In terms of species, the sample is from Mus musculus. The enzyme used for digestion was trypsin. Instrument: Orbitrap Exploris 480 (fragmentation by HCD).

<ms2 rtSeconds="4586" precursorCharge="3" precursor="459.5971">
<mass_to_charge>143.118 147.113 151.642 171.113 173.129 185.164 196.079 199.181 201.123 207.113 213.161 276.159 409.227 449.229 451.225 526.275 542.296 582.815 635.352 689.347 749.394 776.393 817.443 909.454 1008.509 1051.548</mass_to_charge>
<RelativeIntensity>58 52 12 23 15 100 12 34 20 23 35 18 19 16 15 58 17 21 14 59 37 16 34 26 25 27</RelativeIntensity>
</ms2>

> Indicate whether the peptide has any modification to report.
No, nothing to report.

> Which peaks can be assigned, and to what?
y1 +K at 147.113, y2 +E at 276.159, y6 at 689.347, y7 +K at 817.443, y7++ at 409.227, y9 +SF at 1051.548, y9++ at 526.275, y10++ +I at 582.815, b2 +VL at 213.161, a2 at 185.164, internal-IS-CO at 173.129, internal-IS at 201.123

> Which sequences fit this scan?
  VLISFKANDIEK [99%]

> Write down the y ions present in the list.
y1, y2, y6, y7, y9 and y10.

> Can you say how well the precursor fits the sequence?
Theory gives m/z 459.5976; the error is then -1.2 ppm.

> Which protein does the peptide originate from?
Actin-related protein 2/3 complex subunit 5 (Arpc5, Q9CPW4), residues 82 to 93.

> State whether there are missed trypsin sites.
1 missed, following K6.